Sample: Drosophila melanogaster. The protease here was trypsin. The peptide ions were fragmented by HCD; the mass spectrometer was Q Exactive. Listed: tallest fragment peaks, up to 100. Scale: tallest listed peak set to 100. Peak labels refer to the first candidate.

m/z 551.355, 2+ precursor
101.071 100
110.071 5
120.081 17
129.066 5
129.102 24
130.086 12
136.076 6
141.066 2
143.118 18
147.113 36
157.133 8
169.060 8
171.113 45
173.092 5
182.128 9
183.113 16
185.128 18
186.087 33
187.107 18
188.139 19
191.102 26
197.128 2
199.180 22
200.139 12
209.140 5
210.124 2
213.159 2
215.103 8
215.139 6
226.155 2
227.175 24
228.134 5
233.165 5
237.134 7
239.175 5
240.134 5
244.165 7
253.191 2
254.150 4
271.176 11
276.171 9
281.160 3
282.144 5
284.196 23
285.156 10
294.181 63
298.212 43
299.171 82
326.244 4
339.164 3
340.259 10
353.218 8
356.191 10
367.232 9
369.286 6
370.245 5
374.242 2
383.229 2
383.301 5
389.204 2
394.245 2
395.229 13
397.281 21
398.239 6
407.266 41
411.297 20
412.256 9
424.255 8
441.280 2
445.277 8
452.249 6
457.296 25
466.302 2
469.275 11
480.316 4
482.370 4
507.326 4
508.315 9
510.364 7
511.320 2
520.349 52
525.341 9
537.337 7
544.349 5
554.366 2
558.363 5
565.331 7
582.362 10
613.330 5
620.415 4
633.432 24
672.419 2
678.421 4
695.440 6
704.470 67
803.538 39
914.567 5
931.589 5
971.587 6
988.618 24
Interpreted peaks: 101.071 = imm. Q; 120.081 = imm. F; 129.102 = y1-H2O; 130.086 = y1-NH3; 143.118 = a2; 147.113 = y1; 157.133 = AI-CO internal; 171.113 = b2; 185.128 = AI internal; 186.087 = GQ internal; 199.180 = IL-CO internal; 200.139 = QV-CO internal; 227.175 = IL internal; 228.134 = QV internal; 271.176 = a3; 276.171 = y2-H2O; 281.160 = b3-H2O; 282.144 = b3-NH3; 284.196 = VAI internal; 285.156 = GQV internal; 294.181 = y2; 298.212 = AIL internal; 299.171 = b3; 340.259 = ILL internal; 356.191 = GQVA internal; 370.245 = a4; 374.242 = LLF internal; 397.281 = VAIL internal; 398.239 = b4; 407.266 = y3; 411.297 = AILL internal; 412.256 = QVAI internal; 441.280 = a5; 452.249 = b5-NH3; 466.302 = y8^2; 469.275 = b5; 520.349 = y4; 554.366 = a6; 565.331 = b6-NH3; 582.362 = b6; 633.432 = y5; 678.421 = b7-NH3; 695.440 = b7; 704.470 = y6; 803.538 = y7; 914.567 = y8-NH3; 931.589 = y8; 971.587 = y9-NH3; 988.618 = y9
First choice: LGQVAILLFK 99%
Molecular formula: C54H92N12O12
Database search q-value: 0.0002
Termini: one end was not made by the enzyme